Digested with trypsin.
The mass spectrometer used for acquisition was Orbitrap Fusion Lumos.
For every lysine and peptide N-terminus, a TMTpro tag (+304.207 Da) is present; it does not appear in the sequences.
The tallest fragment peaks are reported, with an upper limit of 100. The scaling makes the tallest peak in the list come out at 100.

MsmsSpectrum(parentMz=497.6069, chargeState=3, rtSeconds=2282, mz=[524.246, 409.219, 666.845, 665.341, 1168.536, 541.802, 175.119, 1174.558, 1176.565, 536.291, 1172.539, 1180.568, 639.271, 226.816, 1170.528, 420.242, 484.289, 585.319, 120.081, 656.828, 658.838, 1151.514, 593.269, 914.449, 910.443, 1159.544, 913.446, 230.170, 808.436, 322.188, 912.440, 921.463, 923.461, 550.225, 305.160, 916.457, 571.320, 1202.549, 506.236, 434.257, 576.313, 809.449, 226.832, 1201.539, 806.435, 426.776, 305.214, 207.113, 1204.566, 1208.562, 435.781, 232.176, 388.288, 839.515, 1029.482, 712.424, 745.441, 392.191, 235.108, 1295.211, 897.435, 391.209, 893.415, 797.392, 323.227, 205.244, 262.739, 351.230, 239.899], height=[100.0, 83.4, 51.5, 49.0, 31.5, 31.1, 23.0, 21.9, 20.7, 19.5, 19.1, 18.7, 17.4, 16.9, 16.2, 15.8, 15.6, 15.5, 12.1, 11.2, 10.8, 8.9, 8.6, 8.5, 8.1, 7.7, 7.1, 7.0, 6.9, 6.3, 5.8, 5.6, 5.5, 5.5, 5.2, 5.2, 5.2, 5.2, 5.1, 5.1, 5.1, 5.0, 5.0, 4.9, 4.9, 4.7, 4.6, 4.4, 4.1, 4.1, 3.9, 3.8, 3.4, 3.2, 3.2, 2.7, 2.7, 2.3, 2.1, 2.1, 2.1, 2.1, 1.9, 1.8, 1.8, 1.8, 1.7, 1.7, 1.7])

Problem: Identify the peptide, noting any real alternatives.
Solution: DKN[+0.9840]DSFR
Estimated probability: 0.99

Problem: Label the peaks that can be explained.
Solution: y1 (175.119), y2 (322.188), y3 (409.219), y4 (524.246), y5 (639.271), y6^2 (536.291), b1 (420.242), b2^2 (426.776), b3^2 (484.289), b4^2 (541.802), b5^2 (585.319), y2-NH3 (305.160), y3-H2O (391.209), y3-NH3 (392.191), y4-H2O (506.236), b5-H2O^2 (576.313), int SF-CO (207.113), int SF (235.108), imm F (120.081), cleaved tag (305.214)

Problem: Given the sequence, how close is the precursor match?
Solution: Theoretical m/z = 497.6080, thus error = -2.2 ppm.

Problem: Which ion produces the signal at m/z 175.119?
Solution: m/z 175.119 = y1; the last residue (R), charge 1+.

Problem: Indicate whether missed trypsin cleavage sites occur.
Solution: Yes; the enzyme missed 1, after K2.